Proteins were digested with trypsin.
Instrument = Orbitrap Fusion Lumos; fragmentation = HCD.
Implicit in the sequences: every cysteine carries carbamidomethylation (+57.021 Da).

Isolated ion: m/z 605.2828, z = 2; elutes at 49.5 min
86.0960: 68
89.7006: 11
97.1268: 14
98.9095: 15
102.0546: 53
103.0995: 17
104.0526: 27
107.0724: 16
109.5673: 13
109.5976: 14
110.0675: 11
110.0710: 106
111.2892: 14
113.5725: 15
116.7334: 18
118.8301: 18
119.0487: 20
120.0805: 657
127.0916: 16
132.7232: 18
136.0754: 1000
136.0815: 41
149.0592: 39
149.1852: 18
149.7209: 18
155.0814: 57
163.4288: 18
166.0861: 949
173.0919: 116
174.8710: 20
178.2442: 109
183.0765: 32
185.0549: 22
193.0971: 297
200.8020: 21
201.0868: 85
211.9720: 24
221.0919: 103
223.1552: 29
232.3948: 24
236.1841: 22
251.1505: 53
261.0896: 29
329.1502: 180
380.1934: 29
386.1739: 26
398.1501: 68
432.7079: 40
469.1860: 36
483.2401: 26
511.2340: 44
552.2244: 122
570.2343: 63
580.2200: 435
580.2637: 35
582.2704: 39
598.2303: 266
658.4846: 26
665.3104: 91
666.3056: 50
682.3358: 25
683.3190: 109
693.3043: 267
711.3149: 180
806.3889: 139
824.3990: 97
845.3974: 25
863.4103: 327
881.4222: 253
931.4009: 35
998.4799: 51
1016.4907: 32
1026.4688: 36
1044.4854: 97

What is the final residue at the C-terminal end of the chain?
F = phenylalanine.

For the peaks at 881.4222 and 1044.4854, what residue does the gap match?
They sit 163.0632 apart, and that matches tyrosine (Y) (residue mass 163.0633).

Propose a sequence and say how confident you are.
1. EAMEHILGYF	0.95

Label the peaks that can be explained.
86.0960 L/I immonium, 102.0546 a1, 104.0526 M immonium, 110.0710 H immonium, 120.0805 F immonium, 136.0754 Y immonium, 166.0861 y1, 173.0919 a2, 183.0765 b2-H2O, 193.0971 internal GY-CO, 201.0868 b2, 221.0919 internal GY, 223.1552 internal HI-CO, 251.1505 internal HI, 261.0896 internal ME, 329.1502 y2, 380.1934 internal EHI, 386.1739 y3, 398.1501 internal MEH, 469.1860 internal AMEH, 511.2340 internal MEHI, 570.2343 a5, 580.2200 b5-H2O, 598.2303 b5, 683.3190 a6, 693.3043 b6-H2O, 711.3149 b6, 806.3889 b7-H2O, 824.3990 b7, 863.4103 b8-H2O, 881.4222 b8, 1016.4907 a9, 1026.4688 b9-H2O, 1044.4854 b9

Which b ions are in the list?
b2, b5, b6, b7, b8 and b9.

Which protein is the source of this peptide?
DNA starvation/stationary phase protection protein (CTM50_05990, A0A2D3NCE5), residues 103 to 112; it is shared, with other genes numbering 7.

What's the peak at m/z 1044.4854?
m/z 1044.4854 is identified as b9, representing the first 9 residues (EAMEHILGY), charge 1+.

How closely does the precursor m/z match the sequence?
The theoretical value, m/z 605.2841, yields a relative error of -2.1 ppm.